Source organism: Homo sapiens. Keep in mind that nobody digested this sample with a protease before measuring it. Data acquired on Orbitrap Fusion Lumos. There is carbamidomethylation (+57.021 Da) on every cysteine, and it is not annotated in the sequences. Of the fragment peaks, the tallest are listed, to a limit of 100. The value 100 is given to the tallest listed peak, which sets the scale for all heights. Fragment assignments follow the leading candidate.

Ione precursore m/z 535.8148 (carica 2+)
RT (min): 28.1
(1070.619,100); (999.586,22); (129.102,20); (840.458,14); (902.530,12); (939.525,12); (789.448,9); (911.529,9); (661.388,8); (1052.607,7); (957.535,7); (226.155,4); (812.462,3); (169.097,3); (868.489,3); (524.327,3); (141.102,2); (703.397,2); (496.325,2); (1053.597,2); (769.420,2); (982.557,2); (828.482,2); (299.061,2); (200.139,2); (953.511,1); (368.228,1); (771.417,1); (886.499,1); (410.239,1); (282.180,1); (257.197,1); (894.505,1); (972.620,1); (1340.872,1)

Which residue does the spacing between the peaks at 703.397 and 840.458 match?
The difference is 137.061, which corresponds to histidine (H), residue mass 137.059.

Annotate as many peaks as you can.
368.228 y3 +HVL; 524.327 y4 +R; 661.388 y5 +H; 789.448 y6 +Q; 902.530 y7 +L; 999.586 y8 +P; 169.097 b2 +AP; 282.180 b3 +L; 410.239 b4 +Q; 703.397 b6 +HR; 840.458 b7 +H; 939.525 b8 +V; 982.557 y8-NH3; 141.102 a2; 812.462 a7; 911.529 a8; 1070.619 prec; 769.420 int. PLQHRH

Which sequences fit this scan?
APLQHRHVL
P(correct): 0.99

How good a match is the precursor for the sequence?
Against the calculated m/z of 535.8145, the error is +0.5 ppm.

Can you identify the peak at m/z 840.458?
The peak at m/z 840.458 is assigned to b7, which represents the first 7 residues (APLQHRH), charge 1+.